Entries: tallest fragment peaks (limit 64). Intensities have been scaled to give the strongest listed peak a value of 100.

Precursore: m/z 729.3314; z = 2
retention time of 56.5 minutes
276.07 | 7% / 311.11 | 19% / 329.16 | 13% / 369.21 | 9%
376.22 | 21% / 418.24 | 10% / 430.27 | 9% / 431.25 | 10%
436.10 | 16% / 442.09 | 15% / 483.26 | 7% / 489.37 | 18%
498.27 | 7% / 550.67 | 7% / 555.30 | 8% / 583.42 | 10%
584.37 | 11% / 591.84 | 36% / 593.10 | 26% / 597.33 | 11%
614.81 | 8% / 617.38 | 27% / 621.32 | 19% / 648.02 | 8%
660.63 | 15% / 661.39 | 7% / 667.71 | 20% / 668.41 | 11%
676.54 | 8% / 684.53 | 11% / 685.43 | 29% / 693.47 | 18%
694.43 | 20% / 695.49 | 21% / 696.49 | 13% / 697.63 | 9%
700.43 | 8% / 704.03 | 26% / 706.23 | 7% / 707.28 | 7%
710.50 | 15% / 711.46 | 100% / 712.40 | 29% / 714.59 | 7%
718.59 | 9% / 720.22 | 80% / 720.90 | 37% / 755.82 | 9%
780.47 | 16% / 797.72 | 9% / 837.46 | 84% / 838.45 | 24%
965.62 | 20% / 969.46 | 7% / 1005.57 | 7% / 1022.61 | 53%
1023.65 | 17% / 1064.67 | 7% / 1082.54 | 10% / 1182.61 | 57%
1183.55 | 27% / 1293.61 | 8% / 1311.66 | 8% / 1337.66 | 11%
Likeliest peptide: C[+71.0371]TC[+57.0215]GQGYQLSAAK
Assignment confidence: 75%
Neutral mass: 1456.648 Da
Peak labels:
y4: 376.22
y5 +L: 489.37
y6 +Q: 617.38
y7 +Y: 780.47
y8 +G: 837.46
y9 +Q: 965.62
y9(2+): 483.26
y10 +G: 1022.61
y11 +C[+57.0215]: 1182.61
y11(2+): 591.84
b2 +C[+71.0371]T: 276.07
b3 +C[+57.0215]: 436.10
b5 +GQ: 621.32
b8 +GYQ: 969.46
b9 +L: 1082.54
b12 +SAA: 1311.66
y10-17: 1005.57
b3-18: 418.24
b9-18: 1064.67
b12-18: 1293.61
precursor-18(2+): 720.22
y8 isotope: 838.45
y10 isotope: 1023.65
y11 isotope: 1183.55

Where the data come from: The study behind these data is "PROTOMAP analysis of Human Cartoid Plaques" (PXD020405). This one is from Homo sapiens. The sample: material: carotid atherosclerotic plaque tissue; clinical group: carotid atherosclerosis; method: SDS-PAGE in-gel tryptic digest, label-free LC-MS/MS; fraction: gel band 1. Enzyme used for proteolysis: trypsin. Fragmentation by CID. MS2 resolution: low (0.5 m/z tolerance).